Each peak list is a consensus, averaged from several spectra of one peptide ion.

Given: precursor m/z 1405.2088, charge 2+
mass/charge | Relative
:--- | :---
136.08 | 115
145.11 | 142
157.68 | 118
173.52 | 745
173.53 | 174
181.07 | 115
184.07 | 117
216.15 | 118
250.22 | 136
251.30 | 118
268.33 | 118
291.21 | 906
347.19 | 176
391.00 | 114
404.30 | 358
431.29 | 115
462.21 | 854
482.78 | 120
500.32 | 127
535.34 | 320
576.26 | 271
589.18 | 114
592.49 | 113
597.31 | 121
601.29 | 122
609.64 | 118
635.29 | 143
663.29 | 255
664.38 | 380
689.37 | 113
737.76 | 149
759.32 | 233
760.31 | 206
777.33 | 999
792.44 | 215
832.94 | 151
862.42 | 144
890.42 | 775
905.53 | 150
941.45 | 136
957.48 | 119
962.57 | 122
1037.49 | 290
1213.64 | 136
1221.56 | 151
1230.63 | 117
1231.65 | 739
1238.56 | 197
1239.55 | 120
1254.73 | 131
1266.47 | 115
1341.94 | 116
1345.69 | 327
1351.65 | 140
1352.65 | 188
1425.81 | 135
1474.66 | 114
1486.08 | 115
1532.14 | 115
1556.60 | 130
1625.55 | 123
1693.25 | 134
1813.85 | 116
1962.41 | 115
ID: [iTRAQ4plex]-AMDNSNLFSNLINPNDLQEMIK[iTRAQ4plex] (confidence 99%)
Elemental formula: C115[13C]6H197N31[15N]2O39S2
Monoisotopic mass: 2808.4030 Da
Share of listed intensity explained: 62%
Peak assignments: b6+ (777.33), y1+ (291.21), b3+ (462.21), b7+ (890.42), y9+ (1231.65), y4+ (664.38), y2+ (404.30), y10+ (1345.69), y3+ (535.34), b8+ (1037.49), b4+ (576.26), b5+ (663.29), b6-H2O+ (759.32), y5+ (792.44), b6-NH3+ (760.31), b10+ (1238.56), b11+ isotope (1352.65), b2+ (347.19), y6+ (905.53), a7+ (862.42), a5+ (635.29), tag ion (145.11), b11+ (1351.65), y9-H2O+ (1213.64), b10+ isotope (1239.55), b1+ (216.15)

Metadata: Sample species: Plasmodium falciparum. Fragmentation: HCD.